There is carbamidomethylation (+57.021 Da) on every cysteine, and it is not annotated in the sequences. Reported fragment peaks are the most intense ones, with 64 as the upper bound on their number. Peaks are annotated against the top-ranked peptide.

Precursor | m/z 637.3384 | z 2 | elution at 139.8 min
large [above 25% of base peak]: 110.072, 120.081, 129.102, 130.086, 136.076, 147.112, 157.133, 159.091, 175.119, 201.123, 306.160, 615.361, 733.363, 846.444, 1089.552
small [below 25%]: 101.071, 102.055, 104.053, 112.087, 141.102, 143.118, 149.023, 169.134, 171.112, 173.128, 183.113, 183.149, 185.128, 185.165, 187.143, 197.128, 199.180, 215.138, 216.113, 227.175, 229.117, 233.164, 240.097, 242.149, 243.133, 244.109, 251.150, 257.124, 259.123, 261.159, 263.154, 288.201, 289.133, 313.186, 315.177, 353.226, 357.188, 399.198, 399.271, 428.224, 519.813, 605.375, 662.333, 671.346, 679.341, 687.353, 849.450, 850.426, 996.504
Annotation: 101.071 [Imm-Q] | 104.053 [Imm-M] | 112.087 [Imm-R-NH3] | 157.133 [a2] | 159.091 [Imm-W] | 175.119 [y1] | 185.128 [b2] | 242.149 [b3] | 289.133 [y2-NH3] | 306.160 [y2] | 313.186 [int(LAQ)] | 428.224 [b4] | 662.333 [y5] | 733.363 [y6] | 846.444 [y7] | 1089.552 [y9]
Putative peptide: AIGWLAQIDMR - 99%
Mods: none; Formula: C57H92N16O15S; Monoisotopic mass: 1272.6649 Da; Matched intensity: 33%; Bond coverage: 7 of 10; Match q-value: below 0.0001; Measured neutral mass: 1272.662 Da

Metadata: This sample is of Schistosoma mansoni origin. Recorded for this sample: material: male head; time: adult, 45 days after mouse infection; sex: male. The proteins had been digested by trypsin.